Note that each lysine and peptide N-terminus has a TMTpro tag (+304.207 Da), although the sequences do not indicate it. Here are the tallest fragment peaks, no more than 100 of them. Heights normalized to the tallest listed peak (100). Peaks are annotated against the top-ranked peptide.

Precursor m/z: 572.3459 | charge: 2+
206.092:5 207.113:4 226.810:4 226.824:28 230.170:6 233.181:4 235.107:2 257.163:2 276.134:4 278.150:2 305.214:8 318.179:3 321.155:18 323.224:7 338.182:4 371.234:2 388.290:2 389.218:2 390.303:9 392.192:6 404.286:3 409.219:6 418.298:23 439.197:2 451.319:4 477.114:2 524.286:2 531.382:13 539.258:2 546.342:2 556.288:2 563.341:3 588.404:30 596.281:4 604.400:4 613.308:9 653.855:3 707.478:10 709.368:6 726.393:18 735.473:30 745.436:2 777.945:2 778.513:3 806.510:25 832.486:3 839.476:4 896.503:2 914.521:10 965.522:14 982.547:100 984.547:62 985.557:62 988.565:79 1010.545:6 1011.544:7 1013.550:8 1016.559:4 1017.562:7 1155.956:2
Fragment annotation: 588.404 b3; 735.473 b4; 806.510 b5; 418.298 b1; 321.155 y2-NH3; 726.393 y6; 531.382 b2; 707.478 a4; 613.308 y5; 390.303 a1; 305.214 intact tag; 409.219 y3; 392.192 y3-NH3; 709.368 y6-NH3; 276.134 internal GFA; 596.281 y5-NH3; 338.182 y2; 318.179 internal LGF; 778.513 a5; 563.341 p-H2O++; 389.218 internal LGFA; 439.197 internal GFAY; 556.288 y4; 539.258 y4-NH3
Sequences that fit:
- LLGFAYR (prob. 99%)
Theoretical neutral mass: 1142.6773 Da
Precursor mass error: -0.0 ppm
Explained intensity: 34%
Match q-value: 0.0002
Protein match: HD-GYP domain-containing protein (Bd1822, Q6MM25)
Residues: 406-412
Measured neutral mass: 1142.677 Da
Residues whose order the peaks leave open: Y6-R7

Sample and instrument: Origin (species): Bdellovibrio bacteriovorus HD100. Sample conditions: strain: HD100 and K-12 MG1655; material: cell pellet; genotype: wild type; medium: Ca/HEPES buffer. The proteins were cleaved with trypsin. The experiment used Orbitrap Fusion Lumos as its mass spectrometer.